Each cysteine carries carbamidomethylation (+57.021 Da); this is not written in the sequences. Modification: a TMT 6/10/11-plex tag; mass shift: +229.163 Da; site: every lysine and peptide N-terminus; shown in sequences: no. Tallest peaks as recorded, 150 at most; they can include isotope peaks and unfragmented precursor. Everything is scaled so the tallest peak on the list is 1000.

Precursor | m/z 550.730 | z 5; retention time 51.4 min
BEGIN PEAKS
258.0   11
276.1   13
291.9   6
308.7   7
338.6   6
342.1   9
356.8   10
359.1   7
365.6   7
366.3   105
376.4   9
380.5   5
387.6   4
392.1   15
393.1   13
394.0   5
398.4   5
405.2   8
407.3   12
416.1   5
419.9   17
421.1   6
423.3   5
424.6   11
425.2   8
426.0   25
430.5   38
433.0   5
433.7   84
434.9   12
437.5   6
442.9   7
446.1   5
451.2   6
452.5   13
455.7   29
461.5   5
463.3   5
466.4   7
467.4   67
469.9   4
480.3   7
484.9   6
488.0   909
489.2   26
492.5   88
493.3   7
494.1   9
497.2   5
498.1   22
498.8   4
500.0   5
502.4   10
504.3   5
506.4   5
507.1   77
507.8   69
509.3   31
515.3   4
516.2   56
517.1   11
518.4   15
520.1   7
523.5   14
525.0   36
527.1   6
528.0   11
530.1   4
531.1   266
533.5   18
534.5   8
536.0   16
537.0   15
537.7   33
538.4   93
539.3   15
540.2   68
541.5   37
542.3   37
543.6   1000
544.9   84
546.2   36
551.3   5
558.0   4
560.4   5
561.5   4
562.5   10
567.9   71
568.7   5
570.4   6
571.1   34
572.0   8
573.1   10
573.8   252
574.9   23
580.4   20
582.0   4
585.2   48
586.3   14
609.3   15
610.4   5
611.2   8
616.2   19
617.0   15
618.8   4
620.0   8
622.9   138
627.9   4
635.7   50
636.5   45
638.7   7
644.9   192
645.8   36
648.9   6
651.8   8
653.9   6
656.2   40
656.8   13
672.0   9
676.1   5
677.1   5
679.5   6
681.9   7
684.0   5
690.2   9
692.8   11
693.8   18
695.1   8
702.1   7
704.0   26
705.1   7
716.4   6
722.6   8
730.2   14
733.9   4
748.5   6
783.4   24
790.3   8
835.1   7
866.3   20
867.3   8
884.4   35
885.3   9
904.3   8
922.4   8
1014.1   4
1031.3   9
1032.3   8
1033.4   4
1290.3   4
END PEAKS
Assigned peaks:
488.0,y9^3+
531.1,y10^3+ +E
573.8,y11^3+ +Q
622.9,y12^3+ +F
585.2,b3 +ILE
783.4,b5 +PT
884.4,b6 +T
644.9,b9^2+ +FQE
586.3,b3 isotope
885.3,b6 isotope
Best candidate: ILEPTTFQEPPPKPSRPK, 98%
Molecular formula: C119[13C]12H212N27[15N]3O33
Theoretical neutral mass: 2748.6147 Da
Matched intensity: 36%
Cleavages seen: 6 of 17
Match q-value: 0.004
From protein: Protein-tyrosine kinase 2-beta (Ptk2b, Q9QVP9)
Location: 704-721
Organism: Mus musculus
Neutral mass: 2748.614 Da
Order not shown by the fragments: I1-E3, P4-T5, P10-K18

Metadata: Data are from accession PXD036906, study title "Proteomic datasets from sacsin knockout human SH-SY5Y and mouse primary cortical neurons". The sample was obtained from Mus musculus. Proteins were cut into peptides with trypsin. Frag. method: CID. Expect fragment mass errors of up to 0.5 m/z.